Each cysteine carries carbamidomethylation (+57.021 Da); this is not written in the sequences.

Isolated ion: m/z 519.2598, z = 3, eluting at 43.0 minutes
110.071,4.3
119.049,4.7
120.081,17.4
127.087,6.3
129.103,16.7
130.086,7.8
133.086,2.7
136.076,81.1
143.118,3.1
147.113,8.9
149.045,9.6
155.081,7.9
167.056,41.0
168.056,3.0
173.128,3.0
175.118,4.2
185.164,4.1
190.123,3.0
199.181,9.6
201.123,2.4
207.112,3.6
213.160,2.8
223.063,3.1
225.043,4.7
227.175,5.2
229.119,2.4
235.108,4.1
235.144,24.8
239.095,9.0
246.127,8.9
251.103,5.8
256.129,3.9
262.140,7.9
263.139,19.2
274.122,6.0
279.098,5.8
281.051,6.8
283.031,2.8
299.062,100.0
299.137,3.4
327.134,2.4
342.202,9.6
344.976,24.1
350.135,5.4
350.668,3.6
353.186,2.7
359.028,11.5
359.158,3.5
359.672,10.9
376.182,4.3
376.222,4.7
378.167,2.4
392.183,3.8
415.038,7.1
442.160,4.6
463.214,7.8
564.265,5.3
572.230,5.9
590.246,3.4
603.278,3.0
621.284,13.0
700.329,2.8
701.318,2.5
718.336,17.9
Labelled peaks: [(147.113, "y1 +K"), (262.140, "y2 +D"), (376.182, "y3 +N"), (463.214, "y4 +S"), (564.265, "y5 +T"), (621.284, "y6 +G"), (718.336, "y7 +P"), (359.672, "y7(2+)"), (263.139, "b2 +YV"), (376.222, "b3 +L"), (129.103, "y1-H2O"), (130.086, "y1-NH3"), (359.158, "y3-NH3"), (274.122, "y5-NH3(2+)"), (603.278, "y6-H2O"), (700.329, "y7-H2O"), (350.668, "y7-H2O(2+)"), (235.144, "a2"), (256.129, "int PGT"), (342.202, "int LLD"), (350.135, "int DYA"), (392.183, "int LDY"), (572.230, "int PGTSND"), (136.076, "imm Y")]
Proposed sequence: YVLLDYAPGTSNDK - 0.99
Precursor mass error: +0.6 ppm | Intensity explained: 44% | Backbone bonds with an ion: 9 of 13 | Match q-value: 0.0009 | Observed mass: 1554.758 Da

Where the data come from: Peptides were generated by digestion with trypsin. Fragmentation type: HCD.